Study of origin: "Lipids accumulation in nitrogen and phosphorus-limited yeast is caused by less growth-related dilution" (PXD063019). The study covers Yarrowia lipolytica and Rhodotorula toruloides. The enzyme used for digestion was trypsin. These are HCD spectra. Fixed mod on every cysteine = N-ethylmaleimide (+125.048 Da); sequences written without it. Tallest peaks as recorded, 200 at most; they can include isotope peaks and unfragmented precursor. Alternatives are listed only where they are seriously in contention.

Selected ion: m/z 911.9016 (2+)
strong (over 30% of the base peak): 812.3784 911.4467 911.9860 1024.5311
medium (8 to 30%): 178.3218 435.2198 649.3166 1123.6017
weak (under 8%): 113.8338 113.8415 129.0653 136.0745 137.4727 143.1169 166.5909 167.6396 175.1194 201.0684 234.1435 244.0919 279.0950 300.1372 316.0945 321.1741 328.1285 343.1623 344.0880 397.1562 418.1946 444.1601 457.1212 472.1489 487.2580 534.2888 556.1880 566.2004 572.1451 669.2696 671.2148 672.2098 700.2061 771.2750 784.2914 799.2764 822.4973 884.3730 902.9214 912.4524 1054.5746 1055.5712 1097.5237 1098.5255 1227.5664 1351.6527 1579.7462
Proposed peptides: {"GADCCVLVYDVNSSK": "confident"}
Formula: C77H119N19O28S2; Theoretical neutral mass: 1821.7913 Da; Precursor error: -1.5 ppm; Order taken from the database: G1-A2, L7-V8, S14-K15
Fragment matches: 1024.5311 y(9) | 812.3784 y(7) | 1123.6017 y(10) | 435.2198 y(4) | 649.3166 y(6) | 799.2764 b(6) | 556.1880 internal CCV | 244.0919 b(3) | 534.2888 y(5) | 1351.6527 y(11) | 700.2061 b(5) | 457.1212 internal CC | 136.0745 Y immonium | 771.2750 a(6) | 572.1451 internal DCC | 418.1946 y(4)-NH3 | 672.2098 a(5) | 321.1741 y(3) | 316.0945 internal DC-CO | 472.1489 b(4) | 669.2696 internal CCVL | 671.2148 internal DCCV | 279.0950 internal YD | 234.1435 y(2) | 129.0653 b(2) | 344.0880 internal DC